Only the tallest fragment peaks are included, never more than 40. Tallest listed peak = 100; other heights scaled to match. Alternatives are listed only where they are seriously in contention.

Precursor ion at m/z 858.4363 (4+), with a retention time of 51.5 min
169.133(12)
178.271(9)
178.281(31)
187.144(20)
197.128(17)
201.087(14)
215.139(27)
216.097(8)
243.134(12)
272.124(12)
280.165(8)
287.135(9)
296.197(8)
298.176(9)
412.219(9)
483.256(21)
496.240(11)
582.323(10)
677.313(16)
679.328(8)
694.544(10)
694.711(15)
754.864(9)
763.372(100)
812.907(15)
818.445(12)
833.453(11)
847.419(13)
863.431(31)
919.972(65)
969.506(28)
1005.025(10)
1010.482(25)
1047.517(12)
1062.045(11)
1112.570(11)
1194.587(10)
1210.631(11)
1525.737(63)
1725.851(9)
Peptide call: EIAEAYLGYPVTNAVITVPAYFNDSQRQATK isolated at M+1, almost certain
Modified residues: none
Formula: C155H237N39O49
Calculated mass: 3428.7252 Da
Matched intensity: 86%
Bond coverage: 16 of 30
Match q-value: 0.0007
Protein: Heat shock 70 kDa protein 1A (HSPA1A, P0DMV8)
Taxon: Homo sapiens
Neutral mass: 3429.716 Da (M+1 peak)
Peak identities:
169.133  int. PV-CO
197.128  int. PV
201.087  int. AE
215.139  a2
216.097  int. TN
243.134  b2
272.124  int. AEA
280.165  int. PVT-H2O
287.135  int. TNA
298.176  int. PVT
412.219  int. PVTN
483.256  int. PVTNA
496.240  b5-H2O
582.323  int. PVTNAV
677.313  b6
679.328  y11(2+)
754.864  y13-NH3(2+)
763.372  y13(2+)
812.907  y14(2+)
818.445  y7
847.419  b8
863.431  y15(2+)
919.972  y16(2+)
969.506  y17(2+)
1005.025  y18(2+)
1010.482  b9
1047.517  y9
1062.045  y19(2+)
1112.570  y20(2+)
1194.587  y10
1210.631  y22(2+)
1525.737  y13
1725.851  y15

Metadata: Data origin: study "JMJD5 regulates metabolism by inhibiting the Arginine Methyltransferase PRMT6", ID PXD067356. Species listed for the study: Homo sapiens and Mus musculus. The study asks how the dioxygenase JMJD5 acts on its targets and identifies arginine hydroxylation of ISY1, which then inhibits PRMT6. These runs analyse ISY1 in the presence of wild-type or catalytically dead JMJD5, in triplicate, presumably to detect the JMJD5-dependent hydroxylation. PAC digest on HILIC beads (KingFisher) with trypsin; nanoLC on 25 cm Aurora C18 column, 70 min gradient; Orbitrap Fusion Lumos, DIA mode (45 windows). The sample: genotype: JMJD5 wild type. Protease used: trypsin. How were the spectra acquired? On Orbitrap Fusion Lumos, using HCD.